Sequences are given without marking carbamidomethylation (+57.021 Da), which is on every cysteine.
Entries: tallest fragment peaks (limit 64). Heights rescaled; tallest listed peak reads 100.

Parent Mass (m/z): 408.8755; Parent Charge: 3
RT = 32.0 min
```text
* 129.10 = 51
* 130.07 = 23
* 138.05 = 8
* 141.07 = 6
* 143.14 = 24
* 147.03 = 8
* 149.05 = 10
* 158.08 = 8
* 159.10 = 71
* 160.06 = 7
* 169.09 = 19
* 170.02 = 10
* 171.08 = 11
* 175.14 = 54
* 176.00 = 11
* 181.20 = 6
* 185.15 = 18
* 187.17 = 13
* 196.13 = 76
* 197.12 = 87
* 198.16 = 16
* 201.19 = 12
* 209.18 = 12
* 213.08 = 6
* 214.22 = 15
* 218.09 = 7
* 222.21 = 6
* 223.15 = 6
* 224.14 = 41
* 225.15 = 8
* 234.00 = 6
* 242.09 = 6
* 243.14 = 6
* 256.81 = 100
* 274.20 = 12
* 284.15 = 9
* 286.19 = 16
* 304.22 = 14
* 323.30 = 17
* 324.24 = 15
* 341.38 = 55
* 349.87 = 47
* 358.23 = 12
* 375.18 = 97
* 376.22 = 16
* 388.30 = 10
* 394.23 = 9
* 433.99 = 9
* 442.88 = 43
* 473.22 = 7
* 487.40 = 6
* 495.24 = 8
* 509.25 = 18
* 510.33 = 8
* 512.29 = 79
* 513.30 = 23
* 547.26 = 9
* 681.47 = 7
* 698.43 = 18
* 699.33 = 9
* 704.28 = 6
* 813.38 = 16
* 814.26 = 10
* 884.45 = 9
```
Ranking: {"QIVADWHAER": "very strong, 99%"}
Molecular formula: C54H81N17O16 | Calculated monoisotopic mass: 1223.6047 Da | Mass error: -0.0 ppm | Matched intensity: 58% | Backbone bonds with an ion: 8 of 9 | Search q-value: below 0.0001 | Source protein: Precorrin-6A synthase (Deacetylating) (cobF, A0R3P7) | Residues: 78-87 | Species: Mycolicibacterium smegmatis
Peak annotations: 158.08 = y1-NH3, 159.10 = W immonium, 175.14 = y1, 214.22 = a2, 224.14 = b2-H2O, 242.09 = b2, 256.81 = y4++, 286.19 = y2-H2O, 304.22 = y2, 341.38 = b3, 349.87 = y5++, 358.23 = y3-NH3, 375.18 = y3, 376.22 = y3 13C, 394.23 = b4-H2O, 442.88 = y7++, 495.24 = y4-NH3, 509.25 = b5-H2O, 510.33 = b5-H2O 13C, 512.29 = y4, 513.30 = y4 13C, 698.43 = y5, 699.33 = y5 13C, 813.38 = y6, 814.26 = y6 13C, 884.45 = y7

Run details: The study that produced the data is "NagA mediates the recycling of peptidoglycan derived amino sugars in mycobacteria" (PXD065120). The sample originates from Mycolicibacterium smegmatis. Sample conditions: material: whole cells; medium: Middlebrook 7H9; time: mid-exponential phase (OD600 0.8); genotype: wild type. Protease for the digest: trypsin. These spectra were measured on Orbitrap Fusion. Low-resolution MS/MS; allow 0.5 m/z on fragment masses.